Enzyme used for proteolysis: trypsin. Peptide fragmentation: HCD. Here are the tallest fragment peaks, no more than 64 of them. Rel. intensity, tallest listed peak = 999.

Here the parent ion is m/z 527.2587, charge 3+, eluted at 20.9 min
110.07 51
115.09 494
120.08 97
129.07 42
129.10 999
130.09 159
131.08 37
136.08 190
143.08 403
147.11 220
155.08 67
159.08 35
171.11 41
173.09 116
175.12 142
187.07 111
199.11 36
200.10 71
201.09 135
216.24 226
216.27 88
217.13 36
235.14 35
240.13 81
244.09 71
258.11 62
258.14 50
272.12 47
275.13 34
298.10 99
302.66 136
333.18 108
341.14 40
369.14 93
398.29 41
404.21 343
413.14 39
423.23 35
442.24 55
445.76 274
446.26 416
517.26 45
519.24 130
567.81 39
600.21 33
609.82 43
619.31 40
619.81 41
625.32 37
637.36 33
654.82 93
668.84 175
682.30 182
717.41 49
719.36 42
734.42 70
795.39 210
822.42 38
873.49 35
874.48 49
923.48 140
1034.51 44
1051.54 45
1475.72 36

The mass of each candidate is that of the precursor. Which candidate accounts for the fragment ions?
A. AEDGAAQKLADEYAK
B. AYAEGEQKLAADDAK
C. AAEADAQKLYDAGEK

C
Number of matched b and y ions: 2 for A, 3 for B and 13 for C.

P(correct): 99%
Peak assignments: 115.09 -> a2, 129.10 -> y1-H2O, 130.09 -> y1-NH3, 136.08 -> Y immonium, 143.08 -> b2, 147.11 -> y1, 244.09 -> DAG internal, 258.11 -> ADA internal, 258.14 -> y2-H2O, 272.12 -> b3, 333.18 -> y3, 404.21 -> y4, 517.26 -> y9-H2O++, 519.24 -> y5, 619.31 -> y11++, 619.81 -> y11++ iso1, 654.82 -> y12++, 682.30 -> y6, 719.36 -> y13++, 795.39 -> y7, 923.48 -> y8, 1034.51 -> y9-NH3, 1051.54 -> y9